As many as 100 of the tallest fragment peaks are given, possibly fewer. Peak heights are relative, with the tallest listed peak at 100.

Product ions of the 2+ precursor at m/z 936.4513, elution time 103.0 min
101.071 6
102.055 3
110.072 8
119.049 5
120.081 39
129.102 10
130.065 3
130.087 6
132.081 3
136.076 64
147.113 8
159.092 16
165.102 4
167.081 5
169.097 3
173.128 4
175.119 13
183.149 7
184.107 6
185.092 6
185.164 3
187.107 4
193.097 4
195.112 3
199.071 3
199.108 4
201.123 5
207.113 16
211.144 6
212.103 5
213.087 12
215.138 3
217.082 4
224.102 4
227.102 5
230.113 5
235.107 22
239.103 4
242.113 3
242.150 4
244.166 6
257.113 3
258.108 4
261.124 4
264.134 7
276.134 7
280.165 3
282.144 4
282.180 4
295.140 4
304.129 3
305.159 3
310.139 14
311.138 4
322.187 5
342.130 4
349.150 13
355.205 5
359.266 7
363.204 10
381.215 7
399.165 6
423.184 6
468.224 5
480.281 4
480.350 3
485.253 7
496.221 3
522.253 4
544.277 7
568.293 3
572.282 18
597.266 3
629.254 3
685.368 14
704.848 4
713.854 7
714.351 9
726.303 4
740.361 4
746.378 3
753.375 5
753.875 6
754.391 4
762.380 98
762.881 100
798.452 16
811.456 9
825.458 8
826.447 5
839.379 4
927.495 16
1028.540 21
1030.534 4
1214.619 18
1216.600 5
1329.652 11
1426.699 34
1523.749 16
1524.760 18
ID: YANPPDWTEILSYFR (firm)
PTMs: none; Elemental formula: C89H122N20O25; Precursor error: -0.5 ppm; Protein match: Protein Pixie (pix, Q9VSS1); Protein's organism: Drosophila melanogaster; Stretches of unproven order: Y1-A2
Assigned peaks:
y12^2+ M+1	762.881
y12^2+	762.380
Y immonium	136.076
F immonium	120.081
y11	1426.699
b2	235.107
y8	1028.540
y4	572.282
y9	1214.619
y12 M+1	1524.760
a2	207.113
y6	798.452
y12	1523.749
y7	927.495
W immonium	159.092
internal PPD	310.139
y5	685.368
y1	175.119
b3	349.150
internal PD	213.087
y10	1329.652
y11^2+ M+1	714.351
y11^2+	713.854
y3	485.253
y12-H2O^2+ M+1	753.875
internal NP-CO	184.107
internal PDW	399.165
internal PD-CO	185.092
internal NP	212.103
y3-NH3	468.224
y12-H2O^2+	753.375
internal LS	201.123
y2	322.187
internal LS-CO	173.128
internal YF	311.138
y11-H2O^2+	704.848
internal PPDW	496.221
internal PDWTE	629.254
internal PPDWT	597.266
y2-NH3	305.159
E immonium	102.055
internal PP	195.112

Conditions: The sample analysed here came from Drosophila melanogaster. enzyme=trypsin. Spectra were acquired by HCD fragmentation; the instrument was Q Exactive.